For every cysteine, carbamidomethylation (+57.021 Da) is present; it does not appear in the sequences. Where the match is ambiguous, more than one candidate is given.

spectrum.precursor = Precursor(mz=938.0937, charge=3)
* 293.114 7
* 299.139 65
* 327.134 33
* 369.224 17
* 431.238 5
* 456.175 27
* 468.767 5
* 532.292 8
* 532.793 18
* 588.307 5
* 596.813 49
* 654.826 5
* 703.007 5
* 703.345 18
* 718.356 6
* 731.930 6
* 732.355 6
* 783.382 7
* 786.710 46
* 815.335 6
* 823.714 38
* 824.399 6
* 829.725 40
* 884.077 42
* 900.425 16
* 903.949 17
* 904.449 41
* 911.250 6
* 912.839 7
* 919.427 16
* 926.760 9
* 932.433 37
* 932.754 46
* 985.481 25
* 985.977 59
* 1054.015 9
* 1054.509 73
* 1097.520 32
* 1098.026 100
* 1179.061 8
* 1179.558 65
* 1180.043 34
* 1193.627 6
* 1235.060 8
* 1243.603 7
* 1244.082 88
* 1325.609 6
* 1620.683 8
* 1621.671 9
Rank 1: YYEYSHYK(gg)EQDEQGPQQRPPR [0.99]
Modifications: a diglycine remnant of ubiquitin on K8; Elemental formula: C123H174N36O41; Calculated monoisotopic mass: 2811.2637 Da; Error: -1.6 ppm; Intensity explained: 35%; Backbone bonds with an ion: 10 of 20; Source protein: Protein unc-93 homolog B1 (Unc93b1, Q8VCW4); Residues: 190-210; Measured neutral mass: 2811.259 Da; Residues whose order the peaks leave open: K8-E9, Q10-D11, Q13-R18, P19-R21
Matched peaks:
m/z 299.139: a2
m/z 327.134: b2
m/z 369.224: y3
m/z 431.238: y7-NH3 2+
m/z 456.175: b3
m/z 532.292: y9 2+
m/z 588.307: y10-NH3 2+
m/z 596.813: y10 2+
m/z 718.356: y12 2+
m/z 903.949: y14 2+
m/z 932.433: precursor-NH3 3+
m/z 985.481: y15 2+
m/z 985.977: y15 2+ 13C
m/z 1054.015: y16 2+
m/z 1097.520: y17 2+
m/z 1179.061: y18 2+
m/z 1235.060: y19-NH3 2+
m/z 1620.683: b11

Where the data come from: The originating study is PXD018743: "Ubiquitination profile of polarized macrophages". The sample was obtained from Mus musculus. Proteins were proteolysed with trypsin. How were the spectra acquired? On Q Exactive, using HCD.